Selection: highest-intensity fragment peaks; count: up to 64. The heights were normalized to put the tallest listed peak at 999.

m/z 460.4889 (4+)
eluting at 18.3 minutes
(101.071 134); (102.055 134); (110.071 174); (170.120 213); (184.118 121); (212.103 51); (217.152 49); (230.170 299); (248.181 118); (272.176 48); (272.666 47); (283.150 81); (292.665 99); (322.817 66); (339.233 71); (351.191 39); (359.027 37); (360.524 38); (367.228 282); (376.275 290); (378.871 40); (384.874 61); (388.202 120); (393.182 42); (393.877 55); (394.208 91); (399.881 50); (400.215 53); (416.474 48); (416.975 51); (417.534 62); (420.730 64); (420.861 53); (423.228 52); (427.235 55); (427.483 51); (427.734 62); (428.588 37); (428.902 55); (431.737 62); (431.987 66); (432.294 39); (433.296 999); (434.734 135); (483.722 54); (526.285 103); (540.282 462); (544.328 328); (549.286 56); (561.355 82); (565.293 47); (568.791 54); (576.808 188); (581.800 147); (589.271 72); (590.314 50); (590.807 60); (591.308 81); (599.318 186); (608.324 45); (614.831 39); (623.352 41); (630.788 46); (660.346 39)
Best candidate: [+229.1629]-HES[+79.9663]FRPNTQGK[+229.1629]
Est. probability: 0.99
Elemental formula: C71[13C]8H126N21[15N]2O25P; Calculated mass: 1837.9242 Da; Matched intensity: 61%; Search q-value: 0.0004; From protein: DCC-interacting protein 13-alpha (appl1, A0A8M9PV15); Protein positions: 408-418; Protein's organism: Danio rerio; Precursor neutral mass: 1837.926 Da; Order taken from the database: E2-R5, P6-N7
Fragment assignments:
433.296 → y2
540.282 → b7-98(2+)
544.328 → y3-17
230.170 → cleaved tag
376.275 → y1
367.228 → b1
110.071 → imm H
434.734 → b5-98(2+)
101.071 → imm Q
102.055 → imm E
184.118 → b1(2+)
561.355 → y3
591.308 → b8-98(2+) M+1
283.150 → b3-98(2+)
589.271 → b7(2+)
339.233 → a1
322.817 → b5(3+)
590.807 → b8-98(2+)
483.722 → b5(2+)
212.103 → int(PN)
217.152 → y2(2+)
272.666 → y3-17(2+)
565.293 → b3-98
630.788 → b8-18(2+)
393.182 → b7(3+)
623.352 → y9-98(2+)

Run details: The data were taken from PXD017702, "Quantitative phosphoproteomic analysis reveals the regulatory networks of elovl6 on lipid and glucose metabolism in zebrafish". Biological source: Danio rerio. Recorded for this sample: material: liver; extract: IMAC phosphopeptide enrichment; tmt mix: wild type and elovl6 knockout livers. The sample was digested using trypsin. Precursors were fragmented using HCD; instrument: Q Exactive Plus.